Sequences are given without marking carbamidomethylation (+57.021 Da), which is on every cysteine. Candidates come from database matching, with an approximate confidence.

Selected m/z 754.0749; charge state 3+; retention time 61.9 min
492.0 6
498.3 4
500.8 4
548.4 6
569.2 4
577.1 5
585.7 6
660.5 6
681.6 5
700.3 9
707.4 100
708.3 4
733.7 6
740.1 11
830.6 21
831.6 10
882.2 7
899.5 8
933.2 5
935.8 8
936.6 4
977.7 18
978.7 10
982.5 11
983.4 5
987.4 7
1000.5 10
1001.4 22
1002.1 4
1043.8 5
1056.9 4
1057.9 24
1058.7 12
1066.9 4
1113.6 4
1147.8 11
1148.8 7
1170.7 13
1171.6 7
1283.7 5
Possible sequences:
#1 [Delta:H(2)C(2)]-DRAEASNETIGLFGLLRMLK: 0.75
#2 other: 0.25
Interpreted peaks:
660.5	y5
830.6	y7
977.7	y8
1147.8	y10
681.6	y12²⁺
882.2	y16²⁺
498.3	b4
899.5	b8
1000.5	b9
500.8	b9²⁺
1113.6	b10
1170.7	b11
1283.7	b12
935.8	b17²⁺
1001.4	b18²⁺
1057.9	b19²⁺
548.4	b10-H2O²⁺
982.5	b9-H2O or y18²⁺
831.6	y7 13C
978.7	y8 13C
1148.8	y10 13C
1171.6	b11 13C

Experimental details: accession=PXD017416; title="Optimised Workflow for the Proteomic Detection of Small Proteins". Organism: Bacillus subtilis subsp. subtilis str. 168. Conditions of this sample: strain: 168 trp+; material: cells (intracellular proteins); extract: Lys-C digest; method: LTQ Orbitrap Elite, CID. Fragmentation method: CID. Fragment masses are of low resolution, good to about 0.5 m/z.